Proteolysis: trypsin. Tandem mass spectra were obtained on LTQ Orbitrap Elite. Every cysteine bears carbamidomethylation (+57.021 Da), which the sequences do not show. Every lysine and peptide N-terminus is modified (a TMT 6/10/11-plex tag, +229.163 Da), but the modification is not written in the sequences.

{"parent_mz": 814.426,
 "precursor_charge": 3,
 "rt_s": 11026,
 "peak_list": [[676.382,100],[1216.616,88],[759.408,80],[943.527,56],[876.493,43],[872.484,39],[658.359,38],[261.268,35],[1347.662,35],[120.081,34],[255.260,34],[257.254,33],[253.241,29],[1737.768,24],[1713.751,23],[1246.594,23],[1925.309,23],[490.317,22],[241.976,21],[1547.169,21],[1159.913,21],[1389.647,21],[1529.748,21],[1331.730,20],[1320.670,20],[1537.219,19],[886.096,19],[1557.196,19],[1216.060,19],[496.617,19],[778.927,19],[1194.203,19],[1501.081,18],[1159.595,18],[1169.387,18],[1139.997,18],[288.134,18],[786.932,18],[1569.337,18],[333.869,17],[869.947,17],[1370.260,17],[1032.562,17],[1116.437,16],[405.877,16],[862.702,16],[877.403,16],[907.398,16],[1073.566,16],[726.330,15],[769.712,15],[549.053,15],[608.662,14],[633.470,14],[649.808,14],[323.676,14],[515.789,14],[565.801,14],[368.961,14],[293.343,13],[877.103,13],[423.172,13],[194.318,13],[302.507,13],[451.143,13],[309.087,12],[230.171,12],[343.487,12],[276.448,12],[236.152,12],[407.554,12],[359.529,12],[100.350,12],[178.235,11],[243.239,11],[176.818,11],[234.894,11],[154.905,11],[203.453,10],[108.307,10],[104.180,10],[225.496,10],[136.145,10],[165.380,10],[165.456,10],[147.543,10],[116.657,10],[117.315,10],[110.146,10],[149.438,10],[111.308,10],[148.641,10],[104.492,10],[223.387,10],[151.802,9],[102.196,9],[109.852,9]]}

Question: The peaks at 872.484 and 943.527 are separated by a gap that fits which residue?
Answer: The step is 71.043; alanine (A) has residue mass 71.037 and matches it.

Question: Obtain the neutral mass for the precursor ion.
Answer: The expression (m/z − 1.00728) × 3 evaluates to 2440.256 Da.

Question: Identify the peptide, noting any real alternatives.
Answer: GIEETLATDGMFASIGENK (near certain, 99%)

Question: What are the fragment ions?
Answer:
- 490.317: y2
- 676.382: y4
- 876.493: y6
- 658.359: b4
- 759.408: b5
- 872.484: b6
- 943.527: b7
- 1159.595: b9
- 1216.616: b10
- 1347.662: b11
- 120.081: imm(F)
- 230.171: intact tag